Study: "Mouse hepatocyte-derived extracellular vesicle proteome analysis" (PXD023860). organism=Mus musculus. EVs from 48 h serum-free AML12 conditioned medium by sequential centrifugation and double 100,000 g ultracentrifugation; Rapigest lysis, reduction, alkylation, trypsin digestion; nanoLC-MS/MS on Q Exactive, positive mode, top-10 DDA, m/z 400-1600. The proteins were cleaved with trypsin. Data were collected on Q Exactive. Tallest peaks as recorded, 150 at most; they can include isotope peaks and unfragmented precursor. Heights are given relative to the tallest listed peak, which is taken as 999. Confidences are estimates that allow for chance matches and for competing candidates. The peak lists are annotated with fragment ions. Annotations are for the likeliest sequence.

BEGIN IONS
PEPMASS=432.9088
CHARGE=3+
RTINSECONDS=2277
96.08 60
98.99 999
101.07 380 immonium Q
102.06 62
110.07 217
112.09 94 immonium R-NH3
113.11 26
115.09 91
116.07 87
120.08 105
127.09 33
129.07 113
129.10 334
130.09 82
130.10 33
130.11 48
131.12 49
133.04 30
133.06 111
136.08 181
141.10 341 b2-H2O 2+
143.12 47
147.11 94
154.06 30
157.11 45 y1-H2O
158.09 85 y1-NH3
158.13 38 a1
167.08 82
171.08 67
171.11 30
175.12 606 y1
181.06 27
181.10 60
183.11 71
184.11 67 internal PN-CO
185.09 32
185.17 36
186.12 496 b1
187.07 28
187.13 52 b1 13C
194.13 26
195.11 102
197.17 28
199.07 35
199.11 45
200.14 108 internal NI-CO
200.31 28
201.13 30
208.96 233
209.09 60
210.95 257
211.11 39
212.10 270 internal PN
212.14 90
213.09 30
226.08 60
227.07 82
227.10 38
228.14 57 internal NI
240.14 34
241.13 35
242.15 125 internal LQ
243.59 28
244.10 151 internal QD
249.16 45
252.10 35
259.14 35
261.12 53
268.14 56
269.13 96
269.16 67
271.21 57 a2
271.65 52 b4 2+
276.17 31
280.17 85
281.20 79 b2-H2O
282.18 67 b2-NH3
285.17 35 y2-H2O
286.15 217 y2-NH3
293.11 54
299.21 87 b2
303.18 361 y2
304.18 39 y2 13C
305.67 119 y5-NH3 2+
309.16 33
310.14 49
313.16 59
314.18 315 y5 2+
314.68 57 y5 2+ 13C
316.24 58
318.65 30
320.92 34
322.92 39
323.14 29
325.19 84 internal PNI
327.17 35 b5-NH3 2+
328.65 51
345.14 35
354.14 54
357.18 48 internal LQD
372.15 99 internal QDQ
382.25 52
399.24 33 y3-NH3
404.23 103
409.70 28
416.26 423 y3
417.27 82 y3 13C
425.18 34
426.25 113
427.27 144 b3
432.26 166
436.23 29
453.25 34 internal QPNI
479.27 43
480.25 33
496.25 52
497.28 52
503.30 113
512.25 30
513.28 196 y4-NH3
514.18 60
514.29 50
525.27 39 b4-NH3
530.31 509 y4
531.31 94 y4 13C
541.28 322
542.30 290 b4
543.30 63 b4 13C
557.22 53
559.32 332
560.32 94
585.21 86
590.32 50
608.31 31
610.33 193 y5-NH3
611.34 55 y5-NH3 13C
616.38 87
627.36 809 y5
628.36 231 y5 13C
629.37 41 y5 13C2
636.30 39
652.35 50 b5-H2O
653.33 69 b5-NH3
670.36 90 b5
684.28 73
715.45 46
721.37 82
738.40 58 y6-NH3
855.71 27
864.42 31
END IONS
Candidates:
- [Carbamidomethyl]-KLQDQPNIQR (fair)
- K[Carbamidomethyl]LQDQPNIQR (speculative)
These differ only in where the modification sits.
Taxon: Mus musculus
Observed mass: 1295.705 Da